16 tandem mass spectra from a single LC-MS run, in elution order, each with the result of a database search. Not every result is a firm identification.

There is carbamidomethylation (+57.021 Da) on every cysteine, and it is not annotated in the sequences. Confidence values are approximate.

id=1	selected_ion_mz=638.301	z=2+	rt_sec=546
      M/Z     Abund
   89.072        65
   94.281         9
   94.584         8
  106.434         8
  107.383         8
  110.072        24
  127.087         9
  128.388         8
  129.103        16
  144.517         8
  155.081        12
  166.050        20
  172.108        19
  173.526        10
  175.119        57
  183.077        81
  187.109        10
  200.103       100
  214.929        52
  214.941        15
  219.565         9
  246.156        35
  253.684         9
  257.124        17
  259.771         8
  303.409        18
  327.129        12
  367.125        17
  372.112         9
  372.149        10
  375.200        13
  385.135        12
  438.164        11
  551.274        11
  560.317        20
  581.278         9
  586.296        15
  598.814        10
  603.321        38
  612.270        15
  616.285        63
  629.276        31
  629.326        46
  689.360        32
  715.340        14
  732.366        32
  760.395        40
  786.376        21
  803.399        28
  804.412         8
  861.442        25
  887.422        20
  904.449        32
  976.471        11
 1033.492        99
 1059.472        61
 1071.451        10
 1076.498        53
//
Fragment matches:
175.12 y1
246.16 y2
375.20 y3
603.32 y5
732.37 y6
803.40 y7
904.45 y8
1076.50 y10
200.10 b2
257.12 b3
372.15 b4
586.30 y5-NH3
715.34 y6-NH3
786.38 y7-NH3
887.42 y8-NH3
1059.47 y10-NH3
183.08 b2-NH3
172.11 a2
Best hit: AQGDTAEGK(carb)EAR [0.90]
Calculated monoisotopic mass: 1274.5851 Da
Bond coverage: 9 of 11

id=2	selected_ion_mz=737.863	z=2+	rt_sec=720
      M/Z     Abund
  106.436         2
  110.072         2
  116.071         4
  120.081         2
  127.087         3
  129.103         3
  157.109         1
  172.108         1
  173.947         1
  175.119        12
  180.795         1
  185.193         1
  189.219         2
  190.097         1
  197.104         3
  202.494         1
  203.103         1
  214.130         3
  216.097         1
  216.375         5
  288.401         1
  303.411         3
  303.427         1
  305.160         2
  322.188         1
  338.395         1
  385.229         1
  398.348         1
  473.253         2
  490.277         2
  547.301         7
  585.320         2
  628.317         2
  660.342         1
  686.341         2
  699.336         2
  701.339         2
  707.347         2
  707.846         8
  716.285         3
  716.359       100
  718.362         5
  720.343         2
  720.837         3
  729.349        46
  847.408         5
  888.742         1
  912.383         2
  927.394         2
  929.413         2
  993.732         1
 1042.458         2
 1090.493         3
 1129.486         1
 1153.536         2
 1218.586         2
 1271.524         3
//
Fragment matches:
175.12 y1
322.19 y2
490.28 y4
547.30 y5
718.36 y7
847.41 y8
1090.49 y10
214.13 b2
385.23 b3
628.32 b5
1153.54 b11
157.11 y1-H2O
305.16 y2-NH3
473.25 y4-NH3
701.34 y7-NH3
197.10 b2-NH3
729.35 prec-NH3^2+
120.08 immonium F
Best hit: GRK(carb)NEEGNGPAFR [0.85]
Calculated monoisotopic mass: 1473.7073 Da
Bond coverage: 8 of 12

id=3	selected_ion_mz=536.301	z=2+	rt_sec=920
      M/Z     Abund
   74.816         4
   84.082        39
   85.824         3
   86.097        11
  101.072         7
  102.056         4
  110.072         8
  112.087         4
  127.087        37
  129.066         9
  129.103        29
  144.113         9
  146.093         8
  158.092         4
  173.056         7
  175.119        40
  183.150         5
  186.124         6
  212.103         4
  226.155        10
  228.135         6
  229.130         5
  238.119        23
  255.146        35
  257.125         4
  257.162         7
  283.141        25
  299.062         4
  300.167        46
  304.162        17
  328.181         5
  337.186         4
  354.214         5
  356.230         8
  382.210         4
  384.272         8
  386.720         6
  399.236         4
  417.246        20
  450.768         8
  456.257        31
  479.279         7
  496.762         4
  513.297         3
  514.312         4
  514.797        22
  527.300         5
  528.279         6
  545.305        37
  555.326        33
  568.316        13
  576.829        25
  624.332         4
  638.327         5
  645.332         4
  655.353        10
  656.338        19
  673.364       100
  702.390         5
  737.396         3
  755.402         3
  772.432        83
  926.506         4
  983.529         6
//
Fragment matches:
175.12 y1
304.16 y2
417.25 y3
545.31 y4
673.36 y5
337.19 y5^2+
772.43 y6
386.72 y6^2+
450.77 y7^2+
479.28 y8^2+
300.17 b3
399.24 b4
527.30 b5
655.35 b6
328.18 b6^2+
158.09 y1-NH3
528.28 y4-NH3
656.34 y5-NH3
755.40 y6-NH3
283.14 b3-NH3
382.21 b4-NH3
255.15 b5-H2O^2+
638.33 b6-NH3
186.12 GK internal
228.14 VQ internal
229.13 QQ-CO internal
257.13 QQ internal
356.23 KVQ internal
84.08 immonium K-NH3
86.10 immonium L/I
101.07 immonium Q
102.06 immonium E
112.09 immonium R-NH3
Best hit: (carb)-AGKVQQLER [0.80]; else AGK(carb)VQQLER [0.10]
Positional isomers that this scan does not fully resolve.

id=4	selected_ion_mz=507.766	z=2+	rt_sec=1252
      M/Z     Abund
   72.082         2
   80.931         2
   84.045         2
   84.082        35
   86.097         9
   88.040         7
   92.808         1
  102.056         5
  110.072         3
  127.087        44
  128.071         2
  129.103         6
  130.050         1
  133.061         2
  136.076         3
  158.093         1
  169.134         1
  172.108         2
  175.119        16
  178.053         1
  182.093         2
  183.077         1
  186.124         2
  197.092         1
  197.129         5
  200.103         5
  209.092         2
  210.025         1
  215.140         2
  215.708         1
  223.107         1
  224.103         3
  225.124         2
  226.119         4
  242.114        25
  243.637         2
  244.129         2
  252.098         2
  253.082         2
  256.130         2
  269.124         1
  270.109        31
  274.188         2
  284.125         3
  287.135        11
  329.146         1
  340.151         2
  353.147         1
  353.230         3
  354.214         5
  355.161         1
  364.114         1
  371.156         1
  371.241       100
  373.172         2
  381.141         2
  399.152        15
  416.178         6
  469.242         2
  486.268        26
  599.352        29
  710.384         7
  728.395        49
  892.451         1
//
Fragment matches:
175.12 y1
274.19 y2
371.24 y3
486.27 y4
243.64 y4^2+
599.35 y5
728.40 y6
287.14 b2
416.18 b3
158.09 y1-NH3
353.23 y3-H2O
354.21 y3-NH3
469.24 y4-NH3
710.38 y6-H2O
269.12 b2-H2O
270.11 b2-NH3
399.15 b3-NH3
256.13 b4-H2O^2+
88.04 a1
169.13 PV-CO internal
197.13 PV internal
72.08 immonium V
84.05 immonium E-H2O
86.10 immonium L/I
102.06 immonium E
Best hit: DK(carb)EIDPVR [0.80]; else (carb)-DKEIDPVR [0.10]
Positional isomers that this scan does not fully resolve.

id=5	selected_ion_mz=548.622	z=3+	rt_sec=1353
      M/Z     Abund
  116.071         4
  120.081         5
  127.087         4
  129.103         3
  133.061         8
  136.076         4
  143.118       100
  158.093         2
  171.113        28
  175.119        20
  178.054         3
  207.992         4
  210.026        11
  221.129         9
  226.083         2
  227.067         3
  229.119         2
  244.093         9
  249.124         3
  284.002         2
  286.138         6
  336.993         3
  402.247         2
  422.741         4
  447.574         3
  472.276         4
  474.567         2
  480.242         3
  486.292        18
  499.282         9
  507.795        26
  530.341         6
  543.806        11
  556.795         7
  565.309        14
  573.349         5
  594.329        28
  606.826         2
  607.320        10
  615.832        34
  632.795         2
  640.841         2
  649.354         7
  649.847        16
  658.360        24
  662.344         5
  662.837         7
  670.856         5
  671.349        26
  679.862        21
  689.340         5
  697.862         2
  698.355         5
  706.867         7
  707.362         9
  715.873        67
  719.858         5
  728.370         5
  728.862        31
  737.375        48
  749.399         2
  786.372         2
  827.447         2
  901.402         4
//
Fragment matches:
175.12 y1
402.25 y3
573.35 y4
422.74 y6^2+
472.28 y7^2+
507.80 y8^2+
565.31 y9^2+
615.83 y10^2+
679.86 y11^2+
737.38 y12^2+
171.11 b2
286.14 b3
671.35 b12^2+
158.09 y1-NH3
827.45 y6-NH3
499.28 y8-NH3^2+
556.80 y9-NH3^2+
606.83 y10-H2O^2+
607.32 y10-NH3^2+
670.86 y11-H2O^2+
728.37 y12-H2O^2+
728.86 y12-NH3^2+
662.34 b12-H2O^2+
143.12 a2
229.12 LD internal
244.09 DQ internal
Best hit: GLDQTDAVRDK(carb)VQR [0.85]
Calculated monoisotopic mass: 1642.8387 Da
Bond coverage: 11 of 13

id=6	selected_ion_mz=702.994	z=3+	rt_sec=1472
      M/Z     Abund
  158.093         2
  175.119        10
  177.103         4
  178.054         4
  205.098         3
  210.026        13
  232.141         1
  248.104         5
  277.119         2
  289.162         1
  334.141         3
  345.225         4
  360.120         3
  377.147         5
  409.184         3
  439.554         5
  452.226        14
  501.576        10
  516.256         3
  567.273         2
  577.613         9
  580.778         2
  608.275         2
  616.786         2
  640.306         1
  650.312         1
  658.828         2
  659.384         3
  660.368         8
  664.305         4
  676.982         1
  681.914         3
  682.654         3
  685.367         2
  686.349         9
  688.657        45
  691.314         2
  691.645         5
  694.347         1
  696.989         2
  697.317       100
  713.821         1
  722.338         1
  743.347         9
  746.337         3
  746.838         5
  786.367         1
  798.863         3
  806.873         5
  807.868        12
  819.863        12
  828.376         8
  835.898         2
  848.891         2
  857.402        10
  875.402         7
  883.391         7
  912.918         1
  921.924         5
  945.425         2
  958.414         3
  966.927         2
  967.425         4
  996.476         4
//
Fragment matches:
175.12 y1
289.16 y2
452.23 y3
664.31 y5
875.40 y7
516.26 y8^2+
580.78 y9^2+
658.83 y10^2+
577.61 y14^3+
248.10 b2
377.15 b3
616.79 b10^2+
722.34 b12^2+
828.38 b14^2+
966.93 b16^2+
158.09 y1-NH3
650.31 y10-NH3^2+
743.35 y12-NH3^2+
807.87 y13-NH3^2+
921.92 y15-NH3^2+
608.28 b10-NH3^2+
713.82 b12-NH3^2+
819.86 b14-NH3^2+
958.41 b16-NH3^2+
696.99 prec-H2O^3+
697.32 prec-NH3^3+
277.12 FE internal
967.43 b16^2+ M+1
Best hit: (carb)-GFEVEGERERPNPDYNR [0.80]

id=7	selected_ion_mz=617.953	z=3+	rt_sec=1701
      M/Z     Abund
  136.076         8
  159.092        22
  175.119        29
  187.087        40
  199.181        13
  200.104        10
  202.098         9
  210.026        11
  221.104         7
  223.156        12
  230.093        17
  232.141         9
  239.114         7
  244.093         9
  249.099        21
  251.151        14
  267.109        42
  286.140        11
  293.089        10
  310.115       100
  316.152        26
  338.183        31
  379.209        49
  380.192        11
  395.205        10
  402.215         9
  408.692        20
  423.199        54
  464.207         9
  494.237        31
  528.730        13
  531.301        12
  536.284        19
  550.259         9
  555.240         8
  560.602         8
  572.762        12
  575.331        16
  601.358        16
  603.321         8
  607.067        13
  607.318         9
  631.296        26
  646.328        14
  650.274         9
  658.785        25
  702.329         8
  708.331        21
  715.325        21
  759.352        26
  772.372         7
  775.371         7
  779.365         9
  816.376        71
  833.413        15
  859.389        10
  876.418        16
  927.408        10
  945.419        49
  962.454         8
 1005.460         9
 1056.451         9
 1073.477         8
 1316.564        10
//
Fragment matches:
175.12 y1
232.14 y2
379.21 y3
494.24 y4
631.30 y5
316.15 y5^2+
702.33 y6
759.35 y7
816.38 y8
408.69 y8^2+
945.42 y9
1073.48 y10
572.76 y11^2+
1316.56 y13
658.79 y13^2+
715.33 y14^2+
560.60 y16^3+
310.12 b2
423.20 b3
536.28 b4
708.33 b6
779.37 b7
927.41 y9-H2O
464.21 y9-H2O^2+
1056.45 y10-NH3
528.73 y10-NH3^2+
650.27 y13-NH3^2+
395.21 a3
200.10 AQ internal
223.16 HL-CO internal
244.09 GDA internal
251.15 HL internal
286.14 IGD internal
Best hit: (carb)-EHLIGDAQEGGAHDFGR [0.90]
Calculated monoisotopic mass: 1850.8296 Da
Bond coverage: 15 of 16

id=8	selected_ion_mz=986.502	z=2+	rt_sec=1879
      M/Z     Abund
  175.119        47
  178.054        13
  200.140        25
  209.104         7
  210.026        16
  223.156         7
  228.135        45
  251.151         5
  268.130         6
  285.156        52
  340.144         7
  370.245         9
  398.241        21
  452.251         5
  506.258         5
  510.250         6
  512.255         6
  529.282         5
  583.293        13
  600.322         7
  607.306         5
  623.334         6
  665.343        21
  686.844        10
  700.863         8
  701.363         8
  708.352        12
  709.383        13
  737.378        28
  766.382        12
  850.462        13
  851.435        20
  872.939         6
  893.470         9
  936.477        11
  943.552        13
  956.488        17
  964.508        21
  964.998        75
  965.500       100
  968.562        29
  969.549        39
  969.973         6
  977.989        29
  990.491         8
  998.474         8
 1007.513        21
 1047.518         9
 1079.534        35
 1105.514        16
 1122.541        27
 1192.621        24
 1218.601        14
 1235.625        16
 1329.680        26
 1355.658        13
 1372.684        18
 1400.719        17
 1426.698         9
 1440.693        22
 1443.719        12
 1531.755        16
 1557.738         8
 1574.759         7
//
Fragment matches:
175.12 y1
506.26 y4
607.31 y5
708.35 y6
936.48 y8
1007.51 y9
1122.54 y10
1235.63 y11
1372.68 y12
686.84 y12^2+
1443.72 y13
1574.76 y14
872.94 y16^2+
228.14 b2
285.16 b3
398.24 b4
529.28 b5
600.32 b6
737.38 b7
850.46 b8
990.49 y9-NH3
1105.51 y10-NH3
1218.60 y11-NH3
1355.66 y12-NH3
1426.70 y13-NH3
1557.74 y14-NH3
268.13 b3-NH3
512.26 b5-NH3
583.29 b6-NH3
510.25 b10-NH3^2+
200.14 a2
370.25 a4
709.38 a7
977.99 prec-NH3^2+
209.10 AH internal
223.16 HI-CO internal
251.15 HI internal
340.14 MAH internal
Best hit: NIGIMAHIDAGK(carb)TTTTER [0.85]
Calculated monoisotopic mass: 1970.9844 Da
Bond coverage: 13 of 17

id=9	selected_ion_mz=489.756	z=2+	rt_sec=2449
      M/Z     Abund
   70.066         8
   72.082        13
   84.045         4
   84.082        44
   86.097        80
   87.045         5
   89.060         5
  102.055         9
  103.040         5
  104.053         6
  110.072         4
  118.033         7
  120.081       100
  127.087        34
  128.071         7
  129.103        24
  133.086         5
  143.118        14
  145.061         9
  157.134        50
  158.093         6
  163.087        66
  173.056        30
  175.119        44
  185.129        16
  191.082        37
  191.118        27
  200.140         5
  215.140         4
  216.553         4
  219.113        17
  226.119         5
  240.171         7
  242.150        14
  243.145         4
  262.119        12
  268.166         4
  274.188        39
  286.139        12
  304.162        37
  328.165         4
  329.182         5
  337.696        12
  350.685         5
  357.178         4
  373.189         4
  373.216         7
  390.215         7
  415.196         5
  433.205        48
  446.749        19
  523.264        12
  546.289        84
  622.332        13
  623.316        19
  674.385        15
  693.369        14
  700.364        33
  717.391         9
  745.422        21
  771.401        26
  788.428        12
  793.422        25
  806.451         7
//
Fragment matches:
175.12 y1
523.26 y4
622.33 y5
693.37 y6
806.45 y7
173.06 b1
286.14 b2
357.18 b3
158.09 y1-NH3
145.06 a1
329.18 a3
72.08 immonium V
84.05 immonium E-H2O
86.10 immonium L/I
102.06 immonium E
120.08 immonium F
Best hit: (carb)-ELAVNSFR [0.65]

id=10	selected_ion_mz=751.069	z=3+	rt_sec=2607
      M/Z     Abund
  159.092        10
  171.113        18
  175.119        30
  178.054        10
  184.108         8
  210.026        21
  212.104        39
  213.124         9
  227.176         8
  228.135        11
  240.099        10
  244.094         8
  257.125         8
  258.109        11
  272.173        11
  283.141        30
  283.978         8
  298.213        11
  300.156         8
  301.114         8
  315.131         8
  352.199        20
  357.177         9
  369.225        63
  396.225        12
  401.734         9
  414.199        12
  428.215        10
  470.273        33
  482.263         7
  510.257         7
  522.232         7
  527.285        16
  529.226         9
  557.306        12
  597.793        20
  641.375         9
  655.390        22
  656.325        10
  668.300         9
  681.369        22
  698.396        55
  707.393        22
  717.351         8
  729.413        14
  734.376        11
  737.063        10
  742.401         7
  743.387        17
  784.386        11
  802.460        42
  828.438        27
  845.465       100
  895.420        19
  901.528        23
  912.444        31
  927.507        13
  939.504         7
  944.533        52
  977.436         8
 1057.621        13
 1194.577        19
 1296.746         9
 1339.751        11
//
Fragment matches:
175.12 y1
272.17 y2
369.23 y3
470.27 y4
641.38 y5
698.40 y6
845.47 y7
944.53 y8
1057.62 y9
1339.75 y12
171.11 b2
300.16 b3
414.20 b4
527.29 b5
656.33 b6
784.39 b7
912.44 b8
1194.58 b11
352.20 y3-NH3
681.37 y6-NH3
828.44 y7-NH3
927.51 y8-NH3
510.26 b5-NH3
895.42 b8-NH3
184.11 PN-CO internal
212.10 PN internal
228.14 NL internal
240.10 EQ-H2O internal
244.09 EN internal
257.13 QQ internal
258.11 EQ internal
283.14 PNA internal
315.13 AEN internal
357.18 ENL internal
396.23 PNAL internal
428.22 AENL internal
Best hit: VAENLEQQPNALVFGK(carb)TPPR [0.90]
Calculated monoisotopic mass: 2250.1757 Da
Bond coverage: 16 of 19

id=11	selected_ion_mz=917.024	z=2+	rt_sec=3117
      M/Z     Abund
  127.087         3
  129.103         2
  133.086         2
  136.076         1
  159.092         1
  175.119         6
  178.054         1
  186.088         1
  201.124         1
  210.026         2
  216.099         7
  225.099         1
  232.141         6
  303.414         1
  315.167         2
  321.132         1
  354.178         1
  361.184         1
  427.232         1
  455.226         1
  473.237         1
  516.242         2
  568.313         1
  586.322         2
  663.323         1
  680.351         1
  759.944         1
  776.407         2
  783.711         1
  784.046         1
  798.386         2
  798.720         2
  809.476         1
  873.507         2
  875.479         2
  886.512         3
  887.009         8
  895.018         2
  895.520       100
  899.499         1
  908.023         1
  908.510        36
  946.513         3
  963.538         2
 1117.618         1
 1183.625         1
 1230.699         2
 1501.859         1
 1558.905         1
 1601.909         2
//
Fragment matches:
175.12 y1
232.14 y2
361.18 y3
680.35 y5
963.54 y8
759.94 y13^2+
809.48 y14^2+
873.51 y15^2+
216.10 b2
315.17 b3
473.24 b5
586.32 b6
1601.91 b14
663.32 y5-NH3
776.41 y6-NH3
875.48 y7-NH3
946.51 y8-NH3
1117.62 y9-NH3
1230.70 y10-NH3
1501.86 y13-NH3
455.23 b5-H2O
568.31 b6-H2O
908.02 prec-H2O^2+
908.51 prec-NH3^2+
136.08 immonium Y
Best hit: SQVTGILK(carb)AVLYREGR [0.90]
Calculated monoisotopic mass: 1832.0268 Da
Bond coverage: 10 of 15

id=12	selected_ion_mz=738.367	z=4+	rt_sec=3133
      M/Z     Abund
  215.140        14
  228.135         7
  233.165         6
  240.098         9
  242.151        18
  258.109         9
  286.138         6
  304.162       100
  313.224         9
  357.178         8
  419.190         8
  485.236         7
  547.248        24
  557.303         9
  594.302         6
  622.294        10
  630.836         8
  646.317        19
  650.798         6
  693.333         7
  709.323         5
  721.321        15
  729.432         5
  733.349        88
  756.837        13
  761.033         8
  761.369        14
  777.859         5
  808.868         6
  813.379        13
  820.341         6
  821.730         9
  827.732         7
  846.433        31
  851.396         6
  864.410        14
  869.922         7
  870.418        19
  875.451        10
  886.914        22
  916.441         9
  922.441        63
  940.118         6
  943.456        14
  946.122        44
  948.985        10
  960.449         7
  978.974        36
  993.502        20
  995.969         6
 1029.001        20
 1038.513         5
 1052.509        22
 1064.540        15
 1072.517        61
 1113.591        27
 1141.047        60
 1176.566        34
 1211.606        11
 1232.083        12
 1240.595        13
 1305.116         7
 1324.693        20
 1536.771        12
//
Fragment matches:
304.16 y2
419.19 y3
547.25 y4
646.32 y5
733.35 y6
846.43 y7
993.50 y8
1064.54 y9
1211.61 y10
1324.69 y11
1536.77 y13
875.45 y15^2+
948.99 y16^2+
1029.00 y17^2+
1072.52 y18^2+
1141.05 y19^2+
761.03 y19^3+
1176.57 y20^2+
1240.60 y21^2+
1305.12 y22^2+
870.42 y22^3+
922.44 y24^3+
946.12 y25^3+
242.15 b3
813.38 b15^2+
869.92 b16^2+
943.46 b17^2+
978.97 b18^2+
1052.51 b19^2+
1232.08 y21-NH3^2+
228.14 VQ internal
240.10 EQ-H2O internal
258.11 EQ internal
286.14 GVE internal
357.18 VEQ internal
761.37 y19^3+ M+1
Best hit: IAGVEQAHSCFGRPDIFAFISVQDER picked at isotope +1 [0.99]
Calculated monoisotopic mass: 2948.4239 Da
Bond coverage: 22 of 25

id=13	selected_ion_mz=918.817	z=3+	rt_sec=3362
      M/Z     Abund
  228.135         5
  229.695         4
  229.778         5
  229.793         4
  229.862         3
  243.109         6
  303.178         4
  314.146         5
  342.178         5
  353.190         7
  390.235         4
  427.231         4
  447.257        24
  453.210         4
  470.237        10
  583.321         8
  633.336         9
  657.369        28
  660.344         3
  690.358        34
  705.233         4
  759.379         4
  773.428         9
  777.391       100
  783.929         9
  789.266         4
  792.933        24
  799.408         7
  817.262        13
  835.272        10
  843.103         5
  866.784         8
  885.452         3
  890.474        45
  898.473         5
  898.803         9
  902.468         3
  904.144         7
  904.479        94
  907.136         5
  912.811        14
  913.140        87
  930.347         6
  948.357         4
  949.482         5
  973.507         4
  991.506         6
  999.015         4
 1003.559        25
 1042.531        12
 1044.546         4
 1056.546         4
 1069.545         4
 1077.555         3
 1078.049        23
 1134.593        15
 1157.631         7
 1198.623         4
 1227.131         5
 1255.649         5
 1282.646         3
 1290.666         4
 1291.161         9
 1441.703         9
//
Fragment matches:
303.18 y2
660.34 y6
773.43 y7
902.47 y8
973.51 y9
1044.55 y10
1157.63 y11
657.37 y12^2+
792.93 y14^2+
843.10 y23^3+
866.78 y24^3+
228.14 b2
342.18 b3
470.24 b4
583.32 b5
1441.70 b13
799.41 b14^2+
991.51 b18^2+
1290.67 b24^2+
885.45 y8-NH3
783.93 y14-H2O^2+
949.48 y17-NH3^2+
999.02 y18-NH3^2+
1042.53 y19-NH3^2+
1077.56 y20-H2O^2+
1078.05 y20-NH3^2+
1134.59 y21-NH3^2+
1198.62 y22-NH3^2+
1255.65 y23-NH3^2+
1291.16 y24-NH3^2+
453.21 b4-NH3
912.81 prec-H2O^3+
913.14 prec-NH3^3+
243.11 NQ internal
314.15 ANQ internal
427.23 ANQL internal
Best hit: (carb)-LANQLASVQSDRDRLAAELATANQR [0.85]
Calculated monoisotopic mass: 2753.4169 Da
Bond coverage: 15 of 24

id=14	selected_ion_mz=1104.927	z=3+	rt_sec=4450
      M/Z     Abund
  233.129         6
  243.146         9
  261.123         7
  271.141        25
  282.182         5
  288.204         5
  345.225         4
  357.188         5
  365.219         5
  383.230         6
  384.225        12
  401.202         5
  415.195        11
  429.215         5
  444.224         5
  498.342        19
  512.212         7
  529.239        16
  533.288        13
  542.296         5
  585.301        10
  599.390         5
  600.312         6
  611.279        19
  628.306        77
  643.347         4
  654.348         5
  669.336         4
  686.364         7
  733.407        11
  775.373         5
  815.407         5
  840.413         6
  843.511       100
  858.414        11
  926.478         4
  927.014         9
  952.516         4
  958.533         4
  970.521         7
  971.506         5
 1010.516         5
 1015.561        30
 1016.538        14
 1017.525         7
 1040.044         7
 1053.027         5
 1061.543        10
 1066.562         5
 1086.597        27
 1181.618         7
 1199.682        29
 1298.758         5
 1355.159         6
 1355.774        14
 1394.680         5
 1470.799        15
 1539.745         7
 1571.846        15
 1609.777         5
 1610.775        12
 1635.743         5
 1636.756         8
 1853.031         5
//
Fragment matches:
288.20 y2
498.34 y4
599.39 y5
843.51 y7
958.53 y8
1015.56 y9
1086.60 y10
1199.68 y11
1298.76 y12
1355.77 y13
1470.80 y14
1571.85 y15
1853.03 y18
927.01 y18^2+
401.20 b4
970.52 b9
365.22 y6-NH3^2+
840.41 b8-NH3
952.52 b9-H2O
1010.52 b10-NH3
1181.62 b12-H2O
233.13 PY-CO internal
261.12 PY internal
282.18 PAL internal
383.23 PALT internal
429.22 PYPA internal
542.30 PYPAL internal
643.35 PYPALT internal
Best hit: AISELNTQLGATPYPALTN(deam)GVLAGDPFTPILR picked at isotope +1 [0.90]
Calculated monoisotopic mass: 3310.7449 Da
Bond coverage: 15 of 31

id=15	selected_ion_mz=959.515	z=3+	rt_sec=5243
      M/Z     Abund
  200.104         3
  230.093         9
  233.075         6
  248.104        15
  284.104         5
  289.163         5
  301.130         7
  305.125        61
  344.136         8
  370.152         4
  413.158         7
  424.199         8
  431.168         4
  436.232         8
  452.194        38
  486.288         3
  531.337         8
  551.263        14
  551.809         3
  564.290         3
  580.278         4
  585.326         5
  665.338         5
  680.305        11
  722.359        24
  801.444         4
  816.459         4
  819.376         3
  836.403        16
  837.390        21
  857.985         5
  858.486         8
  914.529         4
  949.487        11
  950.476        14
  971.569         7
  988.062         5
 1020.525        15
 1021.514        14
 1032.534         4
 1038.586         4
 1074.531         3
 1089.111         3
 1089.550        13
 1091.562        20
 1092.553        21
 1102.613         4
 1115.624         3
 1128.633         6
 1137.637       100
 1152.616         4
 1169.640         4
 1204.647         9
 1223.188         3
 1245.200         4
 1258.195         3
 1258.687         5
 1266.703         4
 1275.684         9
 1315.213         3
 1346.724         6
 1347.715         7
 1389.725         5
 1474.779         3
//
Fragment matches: -
Best hit: not identified

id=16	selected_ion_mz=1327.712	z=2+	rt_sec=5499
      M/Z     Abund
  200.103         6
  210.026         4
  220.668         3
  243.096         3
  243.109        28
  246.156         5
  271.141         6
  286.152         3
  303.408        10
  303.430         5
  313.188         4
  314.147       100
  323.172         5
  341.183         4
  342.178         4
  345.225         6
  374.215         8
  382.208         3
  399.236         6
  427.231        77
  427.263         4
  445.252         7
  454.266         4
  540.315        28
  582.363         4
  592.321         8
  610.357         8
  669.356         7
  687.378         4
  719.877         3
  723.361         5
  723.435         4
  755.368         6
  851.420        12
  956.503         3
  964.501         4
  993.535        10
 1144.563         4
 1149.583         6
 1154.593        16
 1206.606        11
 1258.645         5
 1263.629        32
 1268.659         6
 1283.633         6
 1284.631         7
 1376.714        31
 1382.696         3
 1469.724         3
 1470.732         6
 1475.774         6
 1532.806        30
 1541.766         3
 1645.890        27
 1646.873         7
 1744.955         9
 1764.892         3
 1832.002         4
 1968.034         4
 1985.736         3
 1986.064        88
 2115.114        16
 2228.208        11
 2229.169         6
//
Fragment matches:
246.16 y2
374.22 y4
445.25 y5
592.32 y6
723.36 y7
851.42 y9
964.50 y10
1149.58 y12
1206.61 y13
1263.63 y14
1376.71 y15
1475.77 y16
1532.81 y17
1645.89 y18
1744.96 y19
1832.00 y20
1986.06 y22
993.54 y22^2+
2115.11 y23
2228.21 y24
243.11 b2
314.15 b3
427.23 b4
540.32 b5
669.36 b6
286.15 a3
399.24 a4
200.10 QA internal
271.14 AGAA internal
313.19 QAI internal
341.18 PGSV internal
454.27 PGSVL internal
Best hit: (carb)-AQAILEPGSVLGVLGGGQLGAMFAGAAR [0.90]
Calculated monoisotopic mass: 2653.4010 Da
Bond coverage: 21 of 27

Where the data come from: Origin (species): Candidatus Nitrospira inopinata. The digesting enzyme was trypsin. Acquired on Q Exactive HF with HCD.